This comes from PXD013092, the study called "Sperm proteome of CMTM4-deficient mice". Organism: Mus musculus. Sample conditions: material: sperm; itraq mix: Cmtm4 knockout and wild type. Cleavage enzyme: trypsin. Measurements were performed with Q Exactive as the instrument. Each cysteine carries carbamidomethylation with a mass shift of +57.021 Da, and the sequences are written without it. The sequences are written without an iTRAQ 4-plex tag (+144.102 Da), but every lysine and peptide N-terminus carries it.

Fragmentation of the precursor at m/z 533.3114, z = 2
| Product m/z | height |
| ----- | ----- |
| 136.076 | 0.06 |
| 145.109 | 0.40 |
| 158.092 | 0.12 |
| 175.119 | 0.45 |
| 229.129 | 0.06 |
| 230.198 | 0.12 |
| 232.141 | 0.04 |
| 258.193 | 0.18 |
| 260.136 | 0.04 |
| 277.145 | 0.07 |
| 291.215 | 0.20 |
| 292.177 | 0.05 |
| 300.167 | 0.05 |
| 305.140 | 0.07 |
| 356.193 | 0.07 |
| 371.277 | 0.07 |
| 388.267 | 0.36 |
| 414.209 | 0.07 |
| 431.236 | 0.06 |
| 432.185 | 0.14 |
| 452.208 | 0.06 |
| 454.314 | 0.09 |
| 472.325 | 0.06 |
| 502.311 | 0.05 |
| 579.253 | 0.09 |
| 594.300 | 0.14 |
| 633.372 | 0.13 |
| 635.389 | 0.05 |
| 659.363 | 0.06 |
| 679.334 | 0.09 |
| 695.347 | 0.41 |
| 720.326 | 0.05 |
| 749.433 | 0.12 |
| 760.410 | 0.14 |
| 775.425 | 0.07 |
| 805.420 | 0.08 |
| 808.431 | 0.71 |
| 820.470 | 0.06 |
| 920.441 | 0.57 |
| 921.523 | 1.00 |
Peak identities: 136.076 [Y immonium] | 145.109 [cleaved tag] | 158.092 [y1-NH3] | 175.119 [y1] | 229.129 [y2-NH3] | 230.198 [a1] | 258.193 [b1] | 300.167 [y3-NH3] | 371.277 [b2] | 414.209 [y4-NH3] | 431.236 [y4] | 454.314 [b3-H2O] | 472.325 [b3] | 594.300 [y5] | 635.389 [b4] | 695.347 [y6] | 749.433 [b5] | 808.431 [y7] | 820.470 [b6]
Best match: LLTYNAAR
Probability: 0.99
Alternative assignments: none
Precursor error: -1.7 ppm | Protein match: Short/branched chain specific acyl-CoA dehydrogenase, mitochondrial (Acadsb, Q9DBL1) | Taxon: Mus musculus | Neutral mass: 1064.608 Da | Order not shown by the fragments: none